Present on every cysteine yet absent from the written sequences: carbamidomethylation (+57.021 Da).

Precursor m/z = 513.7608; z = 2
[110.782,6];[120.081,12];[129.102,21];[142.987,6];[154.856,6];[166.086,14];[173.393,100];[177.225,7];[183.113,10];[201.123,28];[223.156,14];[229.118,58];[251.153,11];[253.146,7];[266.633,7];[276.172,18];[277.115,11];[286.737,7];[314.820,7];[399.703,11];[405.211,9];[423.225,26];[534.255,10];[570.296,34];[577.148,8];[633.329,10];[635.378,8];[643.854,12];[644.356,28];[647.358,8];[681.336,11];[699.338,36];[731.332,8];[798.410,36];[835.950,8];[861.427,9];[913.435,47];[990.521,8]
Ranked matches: {"LDVEFKEF": 0.99}
Precursor mass error: +0.1 ppm
Matched intensity: 55%
Bond coverage: 6 of 7
Protein match: Heavy metal-binding domain-containing protein (FEAC_28580, A0A0D8FQK1)
Measured neutral mass: 1025.507 Da
Peptide ends: one end was not made by the enzyme
Order taken from the database: K6-E7
Peak identities:
ion	m/z
b2	229.118
y7	913.435
y6	798.410
y5	699.338
y4	570.296
a2	201.123
y3	423.225
int FK	276.172
y1	166.086
immonium F	120.081
y5-H2O	681.336
y2-H2O	277.115
y6^2	399.703
int EFKE	534.255
b7	861.427
y3-H2O	405.211

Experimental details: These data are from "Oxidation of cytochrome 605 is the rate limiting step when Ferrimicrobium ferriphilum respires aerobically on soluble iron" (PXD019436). Sample organism: Ferrimicrobium acidiphilum DSM 19497. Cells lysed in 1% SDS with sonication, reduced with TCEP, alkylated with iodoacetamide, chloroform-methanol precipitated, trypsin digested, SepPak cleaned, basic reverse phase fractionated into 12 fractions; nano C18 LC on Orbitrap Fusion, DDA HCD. Conditions of this sample: run type: fraction series; strain: DSM 19497; material: cells; fraction: basic reverse phase fraction 07. Digestion enzyme: trypsin. Tandem mass spectra were obtained on Orbitrap Fusion by means of HCD fragmentation.